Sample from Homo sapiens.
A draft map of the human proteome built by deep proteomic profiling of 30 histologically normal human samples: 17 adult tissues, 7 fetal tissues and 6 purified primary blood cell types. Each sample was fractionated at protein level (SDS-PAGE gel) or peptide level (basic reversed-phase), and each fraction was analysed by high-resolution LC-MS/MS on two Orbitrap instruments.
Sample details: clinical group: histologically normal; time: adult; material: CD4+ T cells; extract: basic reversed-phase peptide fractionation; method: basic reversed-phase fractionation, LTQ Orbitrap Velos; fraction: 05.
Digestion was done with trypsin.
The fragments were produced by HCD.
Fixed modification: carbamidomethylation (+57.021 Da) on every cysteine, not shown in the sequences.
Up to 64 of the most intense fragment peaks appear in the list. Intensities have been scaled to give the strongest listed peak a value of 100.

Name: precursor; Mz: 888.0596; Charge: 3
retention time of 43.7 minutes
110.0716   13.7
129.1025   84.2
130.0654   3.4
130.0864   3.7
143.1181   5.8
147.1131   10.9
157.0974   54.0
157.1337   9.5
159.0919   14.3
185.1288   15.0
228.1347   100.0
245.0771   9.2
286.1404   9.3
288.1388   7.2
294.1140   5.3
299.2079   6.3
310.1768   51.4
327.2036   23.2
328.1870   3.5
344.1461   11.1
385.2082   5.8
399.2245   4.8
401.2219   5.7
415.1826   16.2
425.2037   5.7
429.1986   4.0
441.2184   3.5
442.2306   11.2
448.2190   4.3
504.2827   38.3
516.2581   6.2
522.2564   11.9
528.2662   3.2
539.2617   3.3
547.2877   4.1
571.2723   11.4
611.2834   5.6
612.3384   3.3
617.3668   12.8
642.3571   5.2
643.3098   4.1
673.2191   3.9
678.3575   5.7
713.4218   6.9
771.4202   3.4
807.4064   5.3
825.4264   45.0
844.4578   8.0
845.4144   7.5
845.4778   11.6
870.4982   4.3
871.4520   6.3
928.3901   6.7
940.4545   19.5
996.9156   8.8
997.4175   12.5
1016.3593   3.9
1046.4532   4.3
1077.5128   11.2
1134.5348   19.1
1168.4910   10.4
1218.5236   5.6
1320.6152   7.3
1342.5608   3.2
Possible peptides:
1) [+43.0058]-IAVDEVHCCSQWGHDFRPDYK, probability 0.99
Modifications: carbamylation on the N-terminus
Chemical formula: C115H164N34O36S2
Mass error: +3.0 ppm
Explained intensity: 74%
Bond coverage: 17 of 20
Taxon: Homo sapiens
Ion assignments: 228.1347 [b2] | 129.1025 [a1] | 157.0974 [b1] | 310.1768 [y2] | 825.4264 [y6] | 327.2036 [b3] | 940.4545 [y7] | 1134.5348 [y9] | 415.1826 [int. AVDE] | 159.0919 [W immonium] | 110.0716 [H immonium] | 997.4175 [y15^2+ isotope] | 522.2564 [y4] | 571.2723 [b5] | 442.2306 [b4] | 1077.5128 [y8] | 344.1461 [int. VDE] | 147.1131 [y1] | 1168.4910 [y18^2+] | 286.1404 [int. AVD] | 245.0771 [int. DE] | 996.9156 [y15^2+] | 1320.6152 [y10] | 928.3901 [y14^2+] | 299.2079 [a3] | 516.2581 [int. DFRP] | 678.3575 [y5] | 425.2037 [y3] | 807.4064 [b7] | 1046.4532 [y16^2+] | 130.0864 [y1-NH3] | 539.2617 [y8^2+] | 1342.5608 [b11]